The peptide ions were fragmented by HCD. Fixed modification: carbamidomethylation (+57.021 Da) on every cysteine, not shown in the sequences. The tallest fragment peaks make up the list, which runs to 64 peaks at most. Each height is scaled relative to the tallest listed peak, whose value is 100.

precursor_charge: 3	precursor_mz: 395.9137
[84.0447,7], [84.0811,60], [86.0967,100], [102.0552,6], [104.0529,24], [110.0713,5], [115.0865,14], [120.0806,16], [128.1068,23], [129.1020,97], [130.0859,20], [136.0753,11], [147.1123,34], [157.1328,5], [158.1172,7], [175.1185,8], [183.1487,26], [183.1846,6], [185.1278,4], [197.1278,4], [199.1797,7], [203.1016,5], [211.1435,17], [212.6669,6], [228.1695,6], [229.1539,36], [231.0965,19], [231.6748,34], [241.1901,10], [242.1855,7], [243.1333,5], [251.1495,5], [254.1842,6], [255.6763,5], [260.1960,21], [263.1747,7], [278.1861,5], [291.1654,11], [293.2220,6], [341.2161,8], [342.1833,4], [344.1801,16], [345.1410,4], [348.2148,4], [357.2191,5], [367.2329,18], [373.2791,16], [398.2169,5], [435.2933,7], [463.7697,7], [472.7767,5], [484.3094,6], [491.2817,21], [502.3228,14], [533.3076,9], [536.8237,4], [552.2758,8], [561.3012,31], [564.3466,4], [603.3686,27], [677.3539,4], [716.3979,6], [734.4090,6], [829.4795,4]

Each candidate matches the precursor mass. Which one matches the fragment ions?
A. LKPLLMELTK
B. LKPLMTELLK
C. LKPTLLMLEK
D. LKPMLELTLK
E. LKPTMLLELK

B. Matching b and y ions: 5 for A, 10 for B, 4 for C, 7 for D and 7 for E.

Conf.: 99%
Assigned peaks: 147.1123 [y1], 260.1960 [y2], 373.2791 [y3], 502.3228 [y4], 603.3686 [y5], 734.4090 [y6], 472.7767 [y8(2+)], 536.8237 [y9(2+)], 242.1855 [b2], 463.7697 [b8(2+)], 129.1020 [y1-H2O], 130.0859 [y1-NH3], 484.3094 [y4-H2O], 716.3979 [y6-H2O], 829.4795 [y7-H2O], 435.2933 [b4-NH3], 342.1833 [internal-PLM], 344.1801 [internal-TEL], 84.0447 [imm. E-H2O], 84.0811 [imm. K-NH3], 86.0967 [imm. L/I], 102.0552 [imm. E], 104.0529 [imm. M]